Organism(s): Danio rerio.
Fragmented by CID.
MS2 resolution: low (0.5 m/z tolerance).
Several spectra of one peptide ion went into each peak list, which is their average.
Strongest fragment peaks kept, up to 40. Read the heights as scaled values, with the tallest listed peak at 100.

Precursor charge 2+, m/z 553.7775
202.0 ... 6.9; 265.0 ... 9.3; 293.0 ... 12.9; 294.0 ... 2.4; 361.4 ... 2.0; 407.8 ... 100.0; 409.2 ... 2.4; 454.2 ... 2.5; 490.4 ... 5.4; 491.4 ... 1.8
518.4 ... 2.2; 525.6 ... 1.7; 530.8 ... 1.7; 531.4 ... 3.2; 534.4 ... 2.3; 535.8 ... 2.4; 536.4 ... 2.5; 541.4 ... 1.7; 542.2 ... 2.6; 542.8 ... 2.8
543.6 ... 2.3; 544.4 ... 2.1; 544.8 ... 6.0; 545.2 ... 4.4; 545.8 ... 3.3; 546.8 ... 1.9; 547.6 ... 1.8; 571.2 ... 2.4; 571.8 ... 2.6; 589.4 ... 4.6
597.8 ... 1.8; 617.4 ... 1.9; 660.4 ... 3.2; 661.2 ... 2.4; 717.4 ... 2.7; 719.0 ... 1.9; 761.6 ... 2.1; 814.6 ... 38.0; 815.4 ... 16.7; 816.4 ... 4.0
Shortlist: {"YEPGAVEVSR": "very high, 99%"}
PTMs: none
Elemental formula: C48H75N13O17
Calculated monoisotopic mass: 1105.5404 Da
Share of listed intensity explained: 73%
Source protein: Trimeric intracellular cation channel type A (tmem38a, Q6P2T0)
Position in protein: 39-48
Taxon: Danio rerio
Order taken from the database: Y1-E2, E7-R10
Peak annotations:
- 407.8: y8^2
- 814.6: y8
- 815.4: y8 M+1
- 293.0: b2
- 265.0: a2
- 544.8: prec-H2O^2
- 490.4: y4
- 660.4: y6
- 717.4: y7
- 518.4: b5
- 617.4: b6
- 491.4: y4 M+1